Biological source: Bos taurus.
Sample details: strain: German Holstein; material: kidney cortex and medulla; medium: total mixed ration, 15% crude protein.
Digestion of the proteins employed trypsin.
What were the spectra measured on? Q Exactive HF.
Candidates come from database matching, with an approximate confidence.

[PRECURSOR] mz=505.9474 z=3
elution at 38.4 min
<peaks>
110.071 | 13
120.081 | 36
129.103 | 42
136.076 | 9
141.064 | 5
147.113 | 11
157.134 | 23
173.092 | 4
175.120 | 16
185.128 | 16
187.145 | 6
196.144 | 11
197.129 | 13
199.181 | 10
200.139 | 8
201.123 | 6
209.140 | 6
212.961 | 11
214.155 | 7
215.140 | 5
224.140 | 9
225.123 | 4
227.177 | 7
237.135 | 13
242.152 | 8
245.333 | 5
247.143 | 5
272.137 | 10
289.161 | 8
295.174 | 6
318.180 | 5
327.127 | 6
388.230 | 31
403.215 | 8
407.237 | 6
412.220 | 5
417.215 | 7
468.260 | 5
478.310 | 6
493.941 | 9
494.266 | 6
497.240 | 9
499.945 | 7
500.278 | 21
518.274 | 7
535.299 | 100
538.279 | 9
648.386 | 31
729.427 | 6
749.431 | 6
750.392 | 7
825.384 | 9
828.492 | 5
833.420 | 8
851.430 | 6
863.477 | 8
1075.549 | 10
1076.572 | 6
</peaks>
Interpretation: QLAKPDNTLFVNR
Est. probability: 0.99
Mods: none
Formula: C67H110N20O20
Precursor mass error: -0.1 ppm
Intensity explained: 64%
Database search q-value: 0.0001
Protein match: Vacuolar protein sorting-associated protein 8 homolog (VPS8, A0A3Q1MA47)
Annotation: y1 175.120 | y2 289.161 | y3 388.230 | y4 535.299 | y5 648.386 | y6 749.431 | y7 863.477 | y9 1075.549 | y9(2+) 538.279 | b2 242.152 | y2-17 272.137 | y4-17 518.274 | b2-18 224.140 | b2-17 225.123 | b3-18 295.174 | b6-18(2+) 318.180 | b7-17 750.392 | b8-17 851.430 | a2 214.155 | parent-18(3+) 499.945 | parent-17(3+) 500.278 | int LA-28 157.134 | int LA 185.128 | int TL-28 187.145 | int TL-18 197.129 | int AK 200.139 | int TL 215.140 | int FV 247.143 | int AKPD 412.220 | F immonium 120.081